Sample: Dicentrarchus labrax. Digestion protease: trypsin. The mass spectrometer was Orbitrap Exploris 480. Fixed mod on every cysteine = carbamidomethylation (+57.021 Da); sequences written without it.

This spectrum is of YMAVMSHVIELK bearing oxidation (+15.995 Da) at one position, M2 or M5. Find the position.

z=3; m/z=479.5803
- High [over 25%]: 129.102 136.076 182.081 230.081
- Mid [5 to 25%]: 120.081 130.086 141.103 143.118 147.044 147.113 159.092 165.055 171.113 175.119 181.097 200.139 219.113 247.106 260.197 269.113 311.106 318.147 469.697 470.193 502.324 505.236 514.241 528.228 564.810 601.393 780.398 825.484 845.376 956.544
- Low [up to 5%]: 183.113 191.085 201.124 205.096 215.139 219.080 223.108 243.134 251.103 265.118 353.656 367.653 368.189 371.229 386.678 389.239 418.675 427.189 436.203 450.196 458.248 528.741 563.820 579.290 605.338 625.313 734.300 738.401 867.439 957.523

b2+ at 311.106 and y10++ at 563.820 can be explained by M2 but not by M5. YM[Oxidation]AVMSHVIELK, with M2 as the site.

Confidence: 98%
Fragment assignments: 136.08 (imm. Y), 129.10 (y1-H2O+), 147.11 (y1+), 130.09 (y1-NH3+), 260.20 (y2+), 825.48 (y7+), 247.11 (b2-CH4SO+), 601.39 (y5+), 502.32 (y4+), 318.15 (b3-CH4SO+), 311.11 (b2+), 563.82 (y10++), 389.24 (y3+), 371.23 (y3-H2O+), 418.68 (b7++), 458.25 (parent-CH4SO+++)